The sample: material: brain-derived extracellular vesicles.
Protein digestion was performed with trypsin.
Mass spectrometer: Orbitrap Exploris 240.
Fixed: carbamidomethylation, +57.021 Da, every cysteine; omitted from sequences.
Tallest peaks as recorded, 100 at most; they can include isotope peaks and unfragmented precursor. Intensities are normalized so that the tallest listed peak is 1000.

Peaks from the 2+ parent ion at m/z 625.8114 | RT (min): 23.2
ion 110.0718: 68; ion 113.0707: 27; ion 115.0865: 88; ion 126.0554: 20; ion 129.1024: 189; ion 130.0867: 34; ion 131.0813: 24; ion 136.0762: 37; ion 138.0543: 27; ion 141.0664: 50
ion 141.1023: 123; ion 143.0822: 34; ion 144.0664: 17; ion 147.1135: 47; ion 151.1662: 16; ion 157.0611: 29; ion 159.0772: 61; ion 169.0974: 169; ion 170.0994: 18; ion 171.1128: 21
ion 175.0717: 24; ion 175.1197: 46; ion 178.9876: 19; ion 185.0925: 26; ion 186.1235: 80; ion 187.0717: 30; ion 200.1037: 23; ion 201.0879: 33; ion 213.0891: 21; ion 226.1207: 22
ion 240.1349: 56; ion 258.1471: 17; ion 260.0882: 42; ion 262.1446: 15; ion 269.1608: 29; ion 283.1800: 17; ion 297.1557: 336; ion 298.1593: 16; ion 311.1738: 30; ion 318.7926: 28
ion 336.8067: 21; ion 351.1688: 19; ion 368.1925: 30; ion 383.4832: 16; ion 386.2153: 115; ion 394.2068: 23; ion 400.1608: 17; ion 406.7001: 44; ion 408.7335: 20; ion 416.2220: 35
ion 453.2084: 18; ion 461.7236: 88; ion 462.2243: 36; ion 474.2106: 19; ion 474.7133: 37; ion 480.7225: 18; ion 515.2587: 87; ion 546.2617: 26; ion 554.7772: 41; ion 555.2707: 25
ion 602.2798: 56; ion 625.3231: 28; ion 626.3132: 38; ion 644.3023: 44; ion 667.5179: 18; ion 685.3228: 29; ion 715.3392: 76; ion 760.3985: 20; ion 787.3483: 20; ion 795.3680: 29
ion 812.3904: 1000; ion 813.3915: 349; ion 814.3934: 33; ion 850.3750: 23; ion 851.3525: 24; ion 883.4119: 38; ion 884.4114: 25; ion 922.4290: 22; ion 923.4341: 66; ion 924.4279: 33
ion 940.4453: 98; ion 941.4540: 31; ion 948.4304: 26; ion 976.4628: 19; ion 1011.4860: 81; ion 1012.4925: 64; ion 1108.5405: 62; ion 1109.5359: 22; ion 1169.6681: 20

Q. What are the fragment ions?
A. y_1 +R 175.1197, y_4 +GPG 386.2153, y_5 +E 515.2587, y_6 +E 644.3023, y_7 +A 715.3392, y_8 +P 812.3904, y_8^2+ 406.7001, y_9 +Q 940.4453, y_10 +A 1011.4860, y_11 +P 1108.5405, y_11^2+ 554.7772, b_2 +AA 143.0822, b_3 +P 240.1349, b_4 +A 311.1738, b_10 922.4290, y_8-NH3 795.3680, y_9-H2O^2+ 461.7236, y_11-NH3^2+ 546.2617, a_2 115.0865, internal AP-CO 141.1023, internal EG-CO 159.0772, internal AP 169.0974, internal EG 187.0717, internal AQ 200.1037, internal AE 201.0879, internal QP 226.1207, internal PAQ 297.1557, internal APAQ 368.1925, internal PAQP 394.2068, internal AP 13C 170.0994, internal PAQ 13C 298.1593, y_9-H2O^2+ 13C 462.2243, y_8 13C 813.3915, y_8 13C2 814.3934, y_9 13C 941.4540, y_10 13C 1012.4925, y_11 13C 1109.5359

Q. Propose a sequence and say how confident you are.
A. AAPAQPAEEGPGR [0.99]

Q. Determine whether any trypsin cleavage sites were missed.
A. No missed sites.